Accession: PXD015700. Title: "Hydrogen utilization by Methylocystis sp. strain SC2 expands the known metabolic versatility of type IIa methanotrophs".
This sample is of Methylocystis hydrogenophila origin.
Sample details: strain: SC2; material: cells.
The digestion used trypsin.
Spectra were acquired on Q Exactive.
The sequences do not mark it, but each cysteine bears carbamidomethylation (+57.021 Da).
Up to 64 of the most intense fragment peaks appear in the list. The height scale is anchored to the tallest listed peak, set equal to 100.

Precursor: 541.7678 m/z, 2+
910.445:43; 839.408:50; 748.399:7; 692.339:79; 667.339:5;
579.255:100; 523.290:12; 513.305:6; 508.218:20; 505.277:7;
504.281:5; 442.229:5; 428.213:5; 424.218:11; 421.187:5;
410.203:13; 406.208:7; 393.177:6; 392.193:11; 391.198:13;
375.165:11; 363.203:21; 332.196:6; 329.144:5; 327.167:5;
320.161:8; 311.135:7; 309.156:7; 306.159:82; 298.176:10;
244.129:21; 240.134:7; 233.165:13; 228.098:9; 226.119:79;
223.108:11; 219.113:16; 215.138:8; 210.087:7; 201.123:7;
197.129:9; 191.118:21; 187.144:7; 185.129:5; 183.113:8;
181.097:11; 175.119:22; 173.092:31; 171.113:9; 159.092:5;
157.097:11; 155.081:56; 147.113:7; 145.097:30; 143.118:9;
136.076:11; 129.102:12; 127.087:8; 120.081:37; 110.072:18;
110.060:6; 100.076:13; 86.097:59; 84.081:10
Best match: ATAFIASDMR (very strong, 99%)
Formula: C46H75N13O15S | Calculated mass: 1081.5226 Da | Mass error: -1.5 ppm | Bond coverage: 8 of 9 | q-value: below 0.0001 | Observed mass: 1081.521 Da | Order not fixed by the main ion series: A1-T2
Fragment ions: 579.26: y5, 306.16: y2, 692.34: y6, 226.12: b3-H2O, 86.10: imm. L/I, 155.08: b2-H2O, 839.41: y7, 910.45: y8, 120.08: imm. F, 173.09: b2, 145.10: a2, 175.12: y1, 191.12: internal AF-CO, 363.20: a4, 244.13: b3, 508.22: y4, 219.11: internal AF, 391.20: b4, 320.16: internal TAF, 332.20: internal AFI, 421.19: y3, 504.28: b5, 185.13: internal IA